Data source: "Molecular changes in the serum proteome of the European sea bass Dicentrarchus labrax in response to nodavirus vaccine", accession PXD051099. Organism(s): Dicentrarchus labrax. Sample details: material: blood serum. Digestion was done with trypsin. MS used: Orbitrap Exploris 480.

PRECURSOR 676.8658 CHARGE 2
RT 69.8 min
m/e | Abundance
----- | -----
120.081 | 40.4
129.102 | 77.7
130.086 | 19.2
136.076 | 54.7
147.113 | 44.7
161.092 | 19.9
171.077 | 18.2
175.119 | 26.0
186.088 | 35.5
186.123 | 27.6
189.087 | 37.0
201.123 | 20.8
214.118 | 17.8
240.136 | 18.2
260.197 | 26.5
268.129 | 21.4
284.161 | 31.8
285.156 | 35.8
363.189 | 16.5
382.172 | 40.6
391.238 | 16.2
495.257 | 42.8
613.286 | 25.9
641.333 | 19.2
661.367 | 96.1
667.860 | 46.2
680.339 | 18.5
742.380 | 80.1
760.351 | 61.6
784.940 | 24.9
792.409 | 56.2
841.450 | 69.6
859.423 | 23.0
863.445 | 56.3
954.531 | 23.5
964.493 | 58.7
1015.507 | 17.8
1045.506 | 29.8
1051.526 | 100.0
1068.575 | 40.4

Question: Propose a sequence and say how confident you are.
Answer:
  QGVNLVTSYMLK (prob. 99%)

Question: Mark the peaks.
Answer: 742.380 = y6, 129.102 = y1-H2O, 841.450 = y7, 136.076 = immonium Y, 667.860 = parent-H2O 2+, 147.113 = y1, 495.257 = b5-NH3, 382.172 = b4-NH3, 1068.575 = y9, 285.156 = b3, 186.088 = b2, 186.123 = int(VN-CO), 260.197 = y2, 954.531 = y8, 268.129 = b3-NH3, 201.123 = int(VT), 130.086 = y1-NH3, 641.333 = y5, 214.118 = int(VN), 391.238 = y3
Probable co-eluting peptide: TSLSTAMPEFIR [z=2] - 175.119 = y1, 189.087 = b2, 661.367 = y5, 792.409 = y6, 863.445 = y7, 964.493 = y8, 1051.526 = y9